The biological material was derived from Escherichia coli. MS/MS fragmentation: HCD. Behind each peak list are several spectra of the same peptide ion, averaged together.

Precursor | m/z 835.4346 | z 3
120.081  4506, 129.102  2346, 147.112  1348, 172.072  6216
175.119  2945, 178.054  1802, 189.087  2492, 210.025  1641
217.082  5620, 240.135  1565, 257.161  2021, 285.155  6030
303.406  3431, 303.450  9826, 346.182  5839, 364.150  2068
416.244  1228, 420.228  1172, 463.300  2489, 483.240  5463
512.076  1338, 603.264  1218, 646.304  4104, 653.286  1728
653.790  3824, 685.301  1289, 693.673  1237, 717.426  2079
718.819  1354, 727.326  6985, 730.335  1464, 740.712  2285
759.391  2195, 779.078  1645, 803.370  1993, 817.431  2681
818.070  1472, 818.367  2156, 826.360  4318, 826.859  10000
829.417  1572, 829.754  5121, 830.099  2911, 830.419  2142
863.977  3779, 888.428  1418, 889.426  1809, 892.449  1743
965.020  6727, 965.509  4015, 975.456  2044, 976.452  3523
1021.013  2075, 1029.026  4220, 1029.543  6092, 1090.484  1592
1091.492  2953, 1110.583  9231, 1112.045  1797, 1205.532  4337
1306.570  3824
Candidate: GNIYQSDGERAPNKEKPAALFAK
How sure: 0.90
Other possibilities: none found
Modified residues: none
Chemical formula: C110H174N32O35
Fragment matches: {"y1": 147.112, "y7": 717.426, "y16^2": 863.977, "y18^2": 965.020, "y19^2": 1029.026, "y20^2": 1110.583, "y20^3": 740.712, "b2": 172.072, "b3": 285.155, "b15^2": 830.419, "y1-H2O": 129.102, "b6-NH3": 646.304, "a3": 257.161, "parent-H2O^3": 829.417, "parent-NH3^3": 829.754, "PAA internal": 240.135, "imm. F": 120.081, "parent-NH3^3 M+1": 830.099, "y18^2 M+1": 965.509, "y19^2 M+1": 1029.543}